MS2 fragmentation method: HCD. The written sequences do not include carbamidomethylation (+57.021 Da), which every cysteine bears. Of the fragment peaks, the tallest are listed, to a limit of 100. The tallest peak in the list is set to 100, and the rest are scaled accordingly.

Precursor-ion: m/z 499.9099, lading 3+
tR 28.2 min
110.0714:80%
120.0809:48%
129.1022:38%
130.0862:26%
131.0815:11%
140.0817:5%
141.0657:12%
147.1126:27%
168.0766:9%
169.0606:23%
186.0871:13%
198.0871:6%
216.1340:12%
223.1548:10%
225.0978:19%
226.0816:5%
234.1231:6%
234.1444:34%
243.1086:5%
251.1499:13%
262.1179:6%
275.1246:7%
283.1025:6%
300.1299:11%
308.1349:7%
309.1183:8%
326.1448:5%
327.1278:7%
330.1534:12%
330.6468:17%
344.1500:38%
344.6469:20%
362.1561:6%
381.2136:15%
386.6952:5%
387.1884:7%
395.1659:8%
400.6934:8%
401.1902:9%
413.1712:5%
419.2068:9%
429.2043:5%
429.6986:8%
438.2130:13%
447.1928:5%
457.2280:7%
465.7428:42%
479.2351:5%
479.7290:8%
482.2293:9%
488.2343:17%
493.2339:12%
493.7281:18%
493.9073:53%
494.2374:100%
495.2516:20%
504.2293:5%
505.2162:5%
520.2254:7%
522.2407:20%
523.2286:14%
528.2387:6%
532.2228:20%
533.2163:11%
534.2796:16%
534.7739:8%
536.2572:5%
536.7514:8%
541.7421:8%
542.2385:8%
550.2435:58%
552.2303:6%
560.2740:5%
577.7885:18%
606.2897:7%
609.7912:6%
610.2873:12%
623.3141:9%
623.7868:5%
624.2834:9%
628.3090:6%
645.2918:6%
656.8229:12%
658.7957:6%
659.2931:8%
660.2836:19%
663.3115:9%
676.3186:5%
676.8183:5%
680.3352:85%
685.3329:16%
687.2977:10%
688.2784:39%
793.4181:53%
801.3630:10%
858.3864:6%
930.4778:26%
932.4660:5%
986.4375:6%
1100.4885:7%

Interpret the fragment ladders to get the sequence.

At charge 3+, a precursor m/z of 499.9099 gives a neutral mass of 1496.708 Da.

y series, reading in from the C-terminus, initial value water plus a proton (19.018):
y1 147.1126: +128.0948 = K
y2 234.1444: +87.0318 = S
y3 381.2136: +147.0692 = F
y4 495.2516: +114.0380 = N
y5 623.3141: +128.0625 = Q
y6 680.3352: +57.0211 = G
y7 793.4181: +113.0829 = L/I
y8 930.4778: +137.0597 = H
MH+ exceeds the last y ion by 567.24, corresponding to a stretch of undetermined residues

b ions in order from the N-terminus, measured from a proton (1.007):
b2 186.0871: +185.0798 = a gap that fits A + N, or G + Q (order open)
b3 243.1086: +57.0215 = G

From b 243.1086, y 930.4778 and the neutral mass: 325.14 = a stretch of undetermined residues

Combined: [gap 185.0798]G[gap 325.14]HLGQNFSK. These steps give only the mass of each gap. Each L may be isoleucine.

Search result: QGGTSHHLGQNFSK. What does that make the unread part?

185.0798: QG, 185.080 by calculation
325.14: TSH, 325.139 by calculation
Its calculated mass is 1496.712 Da, and the precursor gives 1496.708.

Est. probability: 99%
Marked peaks: 110.0714 [H immonium] | 120.0809 [F immonium] | 129.1022 [y1-H2O] | 130.0862 [y1-NH3] | 147.1126 [y1] | 168.0766 [b2-H2O] | 169.0606 [b2-NH3] | 186.0871 [b2] | 216.1340 [y2-H2O] | 223.1548 [int. HL-CO] | 225.0978 [b3-H2O] | 226.0816 [b3-NH3] | 234.1231 [int. NF-CO] | 234.1444 [y2] | 243.1086 [b3] | 251.1499 [int. HL] | 262.1179 [int. NF] | 275.1246 [int. HH] | 300.1299 [int. GQN] | 326.1448 [b4-H2O] | 327.1278 [b4-NH3] | 344.6469 [b7-NH3++] | 362.1561 [int. SHH] | 381.2136 [y3] | 400.6934 [b8-H2O++] | 429.2043 [b9-H2O++] | 429.6986 [b9-NH3++] | 438.2130 [b9++] | 457.2280 [y8-NH3++] | 465.7428 [y8++] | 493.2339 [b10-H2O++] | 493.7281 [b10-NH3++] | 493.9073 [prec-H2O+++] | 494.2374 [prec-NH3+++] | 495.2516 [y4] | 577.7885 [y10++] | 606.2897 [y5-NH3] | 623.3141 [y5] | 623.7868 [b12-H2O++] | 624.2834 [b12-NH3++] | 628.3090 [y11++] | 656.8229 [y12++] | 663.3115 [y6-NH3] | 676.8183 [y13-NH3++] | 680.3352 [y6] | 685.3329 [y13++] | 687.2977 [b7-H2O] | 688.2784 [b7-NH3] | 793.4181 [y7] | 801.3630 [b8-NH3] | 858.3864 [b9-NH3] | 930.4778 [y8] | 986.4375 [b10-NH3] | 1100.4885 [b11-NH3]